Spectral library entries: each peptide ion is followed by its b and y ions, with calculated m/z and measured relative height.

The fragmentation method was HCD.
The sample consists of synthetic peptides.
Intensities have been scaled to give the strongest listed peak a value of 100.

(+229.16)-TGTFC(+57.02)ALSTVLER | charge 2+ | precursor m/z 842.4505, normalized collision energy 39
(175.119, 100)[y1] (304.162, 9)[y2] (331.218, 39)[b1] (388.239, 23)[b2] (417.246, 13)[y3]
(489.287, 29)[b3] (516.314, 13)[y4] (617.362, 9)[y5] (636.355, 23)[b4] (704.394, 16)[y6]
(796.386, 36)[b5] (817.478, 12)[y7] (867.423, 73)[b6] (888.515, 18)[y8] (980.507, 27)[b7]
(1048.546, 20)[y9] (1067.539, 17)[b8] (1168.587, 16)[b9] (1195.614, 21)[y10] (1267.655, 10)[b10]
(1296.662, 9)[y11] (1353.683, 33)[y12] (1380.740, 7)[b11] (1509.782, 13)[b12]

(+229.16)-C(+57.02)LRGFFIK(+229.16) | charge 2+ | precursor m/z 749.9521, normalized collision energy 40
(376.276, 84)[y1] (390.201, 100)[b1] (489.360, 24)[y2] (503.285, 32)[b2] (555.355, 5)[y7^2+]
(659.386, 19)[b3] (783.497, 7)[y4] (840.518, 17)[y5] (863.476, 7)[b5] (1010.544, 16)[b6]
(1123.628, 10)[b7]

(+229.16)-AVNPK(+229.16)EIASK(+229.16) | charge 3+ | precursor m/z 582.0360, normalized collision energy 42
(301.207, 46)[b1] (376.276, 100)[y1] (400.276, 23)[b2] (463.308, 22)[y2] (514.319, 35)[b3]
(534.345, 28)[y3] (549.340, 31)[b6^2+] (605.882, 9)[b7^2+] (615.895, 34)[y7^2+] (641.400, 12)[b8^2+]
(647.429, 16)[y4] (672.916, 26)[y8^2+] (722.450, 17)[y9^2+] (776.472, 17)[y5]

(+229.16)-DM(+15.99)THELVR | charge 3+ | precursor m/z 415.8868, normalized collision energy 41
(175.119, 98)[y1] (274.187, 24)[y2] (327.190, 39)[y5^2+] (345.197, 98)[b1] (365.673, 4)[b4^2+]
(377.714, 4)[y6^2+] (387.271, 63)[y3] (430.195, 2)[b5^2+] (492.233, 15)[b2] (516.314, 100)[y4]
(593.280, 7)[b3] (653.373, 19)[y5] (754.421, 4)[y6]

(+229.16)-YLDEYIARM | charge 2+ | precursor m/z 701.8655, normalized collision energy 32
(150.058, 4)[y1] (306.159, 5)[y2] (377.197, 5)[y3] (393.234, 30)[b1] (490.281, 4)[y4]
(506.318, 14)[b2] (621.345, 100)[b3] (627.340, 46)[b8^2+] (653.344, 30)[y5] (750.387, 61)[b4]
(782.387, 85)[y6] (897.413, 19)[y7] (913.450, 72)[b5] (1010.498, 28)[y8] (1026.535, 27)[b6]
(1097.572, 15)[b7]

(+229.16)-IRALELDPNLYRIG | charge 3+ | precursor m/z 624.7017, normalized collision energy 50
(189.123, 7)[y2] (250.181, 35)[b2^2+] (285.700, 10)[b3^2+] (342.242, 9)[b4^2+] (343.254, 33)[b1]
(345.224, 16)[y3] (406.763, 44)[b5^2+] (463.305, 9)[b6^2+] (499.355, 9)[b2] (508.288, 18)[y4]
(520.819, 100)[b7^2+] (569.345, 9)[b8^2+] (570.393, 5)[b3] (621.372, 15)[y5] (626.367, 10)[b9^2+]
(683.477, 4)[b4] (735.415, 13)[y6] (812.519, 21)[b5] (832.468, 65)[y7] (925.603, 4)[b6]
(1040.630, 18)[b7]

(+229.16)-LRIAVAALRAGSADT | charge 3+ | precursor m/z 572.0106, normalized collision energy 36
(120.066, 100)[y1] (235.092, 53)[y2] (250.181, 93)[b2^2+] (306.723, 13)[b3^2+] (342.242, 40)[b4^2+]
(343.254, 13)[b1] (391.776, 27)[b5^2+] (427.295, 27)[b6^2+] (462.813, 53)[b7^2+] (519.355, 40)[b8^2+]
(597.406, 7)[b9^2+] (677.321, 7)[y7] (704.951, 13)[b12^2+] (740.470, 20)[b13^2+] (797.983, 47)[b14^2+]
(861.442, 27)[y9] (932.480, 40)[y10] (1031.548, 13)[y11] (1102.585, 7)[y12]

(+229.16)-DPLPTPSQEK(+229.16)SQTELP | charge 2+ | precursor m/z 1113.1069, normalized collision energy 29
(345.197, 33)[b1] (442.250, 3)[b2] (555.334, 26)[b3] (753.434, 9)[b5] (776.443, 4)[b10^2+]
(819.959, 3)[b11^2+] (835.944, 5)[y13^2+] (883.988, 9)[b12^2+] (934.512, 9)[b13^2+] (941.012, 13)[y15^2+]
(999.033, 58)[b14^2+] (1031.593, 4)[y7] (1055.575, 100)[b15^2+] (1160.636, 2)[y8] (1194.620, 2)[b9]
(1472.779, 6)[y11] (1670.880, 9)[y13] (1881.017, 4)[y15]

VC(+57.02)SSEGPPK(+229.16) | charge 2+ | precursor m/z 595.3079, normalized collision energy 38
(260.106, 42)[b2] (314.205, 2)[y4^2+] (347.138, 6)[b3] (376.276, 42)[y1] (473.328, 45)[y2]
(545.774, 2)[y8^2+] (570.381, 67)[y3] (627.403, 100)[y4] (756.445, 20)[y5] (843.477, 19)[y6]
(930.509, 36)[y7]